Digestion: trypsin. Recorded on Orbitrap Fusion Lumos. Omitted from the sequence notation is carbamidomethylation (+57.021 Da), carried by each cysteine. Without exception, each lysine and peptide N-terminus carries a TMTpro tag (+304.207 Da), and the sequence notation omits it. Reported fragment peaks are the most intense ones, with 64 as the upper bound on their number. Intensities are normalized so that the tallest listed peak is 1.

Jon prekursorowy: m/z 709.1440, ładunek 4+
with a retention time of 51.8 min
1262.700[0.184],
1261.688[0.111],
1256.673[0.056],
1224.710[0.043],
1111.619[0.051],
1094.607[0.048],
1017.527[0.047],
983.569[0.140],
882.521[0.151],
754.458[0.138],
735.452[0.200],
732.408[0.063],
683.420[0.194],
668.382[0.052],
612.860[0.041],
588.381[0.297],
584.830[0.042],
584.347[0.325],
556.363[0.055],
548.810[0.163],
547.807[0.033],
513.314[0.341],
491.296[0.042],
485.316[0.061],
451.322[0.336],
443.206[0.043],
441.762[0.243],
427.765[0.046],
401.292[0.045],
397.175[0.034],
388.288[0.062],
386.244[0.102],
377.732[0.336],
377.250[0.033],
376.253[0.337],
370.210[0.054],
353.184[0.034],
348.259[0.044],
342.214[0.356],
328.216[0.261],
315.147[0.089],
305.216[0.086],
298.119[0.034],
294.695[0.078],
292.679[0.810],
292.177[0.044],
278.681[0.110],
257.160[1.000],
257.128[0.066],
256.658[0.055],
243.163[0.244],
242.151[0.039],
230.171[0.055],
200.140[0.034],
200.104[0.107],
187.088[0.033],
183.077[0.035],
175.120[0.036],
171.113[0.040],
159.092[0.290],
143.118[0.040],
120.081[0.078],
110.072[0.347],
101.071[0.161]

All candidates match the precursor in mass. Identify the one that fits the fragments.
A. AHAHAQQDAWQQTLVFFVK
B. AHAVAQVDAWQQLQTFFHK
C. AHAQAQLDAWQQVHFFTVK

B

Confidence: 99%
Fragment assignments: immonium Q at 101.071; immonium H at 110.072; immonium F at 120.081; int AV-CO at 143.118; immonium W at 159.092; int AV at 171.113; int AQ at 200.104; int QL at 242.151; int QQ at 257.128; b2++ at 257.160; b3++ at 292.679; y2++ at 294.695; tag ion at 305.216; int WQ at 315.147; b4++ at 342.214; a1 at 348.259; int QQL at 370.210; b1 at 376.253; b5++ at 377.732; b6++ at 441.762; int WQQ at 443.206; y1 at 451.322; a2 at 485.316; b7++ at 491.296; b2 at 513.314; y6-NH3++ at 547.807; b8++ at 548.810; b3 at 584.347; y2 at 588.381; y7++ at 612.860; y8-NH3++ at 668.382; b4 at 683.420; y9-NH3++ at 732.408; y3 at 735.452; b5 at 754.458; b6 at 882.521; y5 at 983.569; y6-NH3 at 1094.607; y6 at 1111.619; y7 at 1224.710